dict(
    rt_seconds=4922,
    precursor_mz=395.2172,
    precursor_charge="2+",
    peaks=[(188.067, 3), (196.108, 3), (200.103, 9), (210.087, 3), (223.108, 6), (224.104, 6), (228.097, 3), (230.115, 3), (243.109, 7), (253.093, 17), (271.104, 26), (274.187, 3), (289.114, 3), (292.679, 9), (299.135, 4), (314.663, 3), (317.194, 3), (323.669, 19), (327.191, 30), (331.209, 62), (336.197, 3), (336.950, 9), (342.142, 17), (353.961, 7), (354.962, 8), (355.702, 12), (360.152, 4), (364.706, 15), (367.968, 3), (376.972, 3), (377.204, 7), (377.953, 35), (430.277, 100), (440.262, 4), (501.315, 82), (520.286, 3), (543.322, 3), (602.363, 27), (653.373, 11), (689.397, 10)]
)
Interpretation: [Carbamyl]-GSTAVGVR
Estimated probability: 99%
Modifications: carbamylation on the N-terminus; Chemical formula: C31H56N12O12; Precursor error: +7.3 ppm; Cleavages seen: 6 of 7; Protein match: Proteasome subunit alpha type-7 (PSMA7, O14818); Residues: 29-36; Observed mass: 788.420 Da; Order not shown by the fragments: V7-R8
Fragment assignments: y2 (274.187); y3 (331.209); y4 (430.277); y5 (501.315); y6 (602.363); y7 (689.397); b2 (188.067); b3 (289.114); b4 (360.152); y6-18^2+ (292.679); y7-18^2+ (336.197); b3-18 (271.104); b4-18 (342.142)

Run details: Derived from Homo sapiens. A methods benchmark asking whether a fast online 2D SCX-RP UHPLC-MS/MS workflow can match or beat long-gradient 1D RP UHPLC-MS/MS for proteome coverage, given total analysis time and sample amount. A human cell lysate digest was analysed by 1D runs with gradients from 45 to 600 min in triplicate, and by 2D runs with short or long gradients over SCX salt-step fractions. Sample conditions: run type: fraction series; material: cell lysate tryptic digest; method: 2D SCX-RP UHPLC-MS/MS, long gradients; fraction: SCX flow-through. The enzyme used for digestion was trypsin. Fragmentation type: HCD.